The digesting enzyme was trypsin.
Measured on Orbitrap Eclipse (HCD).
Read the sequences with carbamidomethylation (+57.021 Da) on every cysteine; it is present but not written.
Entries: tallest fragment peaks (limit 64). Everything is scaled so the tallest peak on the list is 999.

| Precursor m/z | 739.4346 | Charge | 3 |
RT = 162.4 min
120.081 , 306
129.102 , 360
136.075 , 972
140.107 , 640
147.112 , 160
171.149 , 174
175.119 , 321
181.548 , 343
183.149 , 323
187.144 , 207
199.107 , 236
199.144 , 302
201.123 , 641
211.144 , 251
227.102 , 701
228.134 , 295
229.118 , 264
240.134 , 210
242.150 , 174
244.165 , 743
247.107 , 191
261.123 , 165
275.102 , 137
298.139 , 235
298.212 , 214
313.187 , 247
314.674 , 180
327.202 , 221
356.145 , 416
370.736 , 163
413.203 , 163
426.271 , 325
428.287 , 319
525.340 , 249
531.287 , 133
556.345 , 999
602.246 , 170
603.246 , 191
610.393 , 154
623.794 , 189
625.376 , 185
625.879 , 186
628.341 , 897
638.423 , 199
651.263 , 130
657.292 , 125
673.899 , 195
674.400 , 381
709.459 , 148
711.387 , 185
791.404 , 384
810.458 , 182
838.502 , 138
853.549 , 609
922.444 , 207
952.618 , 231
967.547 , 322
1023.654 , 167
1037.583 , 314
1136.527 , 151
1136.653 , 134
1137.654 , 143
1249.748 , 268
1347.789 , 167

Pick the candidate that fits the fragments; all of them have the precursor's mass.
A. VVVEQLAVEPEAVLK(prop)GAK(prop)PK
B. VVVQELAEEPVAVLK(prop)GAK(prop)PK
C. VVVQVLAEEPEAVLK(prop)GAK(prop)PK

Option C. Matching the b and y ions to the spectrum gives 14 for A, 12 for B and 18 for C.

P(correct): 90%
Annotated peaks:
m/z 147.112: y1
m/z 244.165: y2
m/z 428.287: y3
m/z 556.345: y5
m/z 370.736: y6^2
m/z 853.549: y7
m/z 952.618: y8
m/z 1023.654: y9
m/z 1249.748: y11
m/z 625.376: y11^2
m/z 199.144: b2
m/z 298.212: b3
m/z 426.271: b4
m/z 525.340: b5
m/z 638.423: b6
m/z 709.459: b7
m/z 838.502: b8
m/z 967.547: b9
m/z 129.102: y1-H2O
m/z 171.149: a2
m/z 298.139: PEA internal
m/z 313.187: K(prop)GA internal
m/z 327.202: VVQ internal
m/z 356.145: EEP internal
m/z 625.879: y11^2 isotope